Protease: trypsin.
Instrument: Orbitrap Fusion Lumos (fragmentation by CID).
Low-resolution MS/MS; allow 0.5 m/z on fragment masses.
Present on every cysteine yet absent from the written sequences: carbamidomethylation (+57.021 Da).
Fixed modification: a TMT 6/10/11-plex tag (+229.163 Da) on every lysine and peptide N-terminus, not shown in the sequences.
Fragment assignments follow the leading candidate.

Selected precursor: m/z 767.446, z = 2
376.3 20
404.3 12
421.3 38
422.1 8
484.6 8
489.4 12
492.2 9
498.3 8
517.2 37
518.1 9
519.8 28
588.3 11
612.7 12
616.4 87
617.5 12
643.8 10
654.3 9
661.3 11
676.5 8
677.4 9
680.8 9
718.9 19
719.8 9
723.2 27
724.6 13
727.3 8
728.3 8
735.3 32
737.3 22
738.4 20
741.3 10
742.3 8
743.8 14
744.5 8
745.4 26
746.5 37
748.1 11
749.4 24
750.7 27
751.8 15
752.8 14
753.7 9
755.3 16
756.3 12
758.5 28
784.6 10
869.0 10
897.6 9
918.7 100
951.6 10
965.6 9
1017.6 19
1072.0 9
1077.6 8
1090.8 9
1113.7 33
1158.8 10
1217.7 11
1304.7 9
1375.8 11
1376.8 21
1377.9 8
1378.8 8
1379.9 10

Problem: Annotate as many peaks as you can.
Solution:
421.3 y3
918.7 y8
1017.6 y9
1217.7 y11
404.3 b2
517.2 b3
616.4 b4
784.6 b6
897.6 b7
1113.7 b9
376.3 a2
489.4 a3
758.5 precursor-H2O^2
422.1 y3 iso1
518.1 b3 iso1
617.5 b4 iso1

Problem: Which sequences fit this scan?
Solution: SSLVPALTDFVR [99%]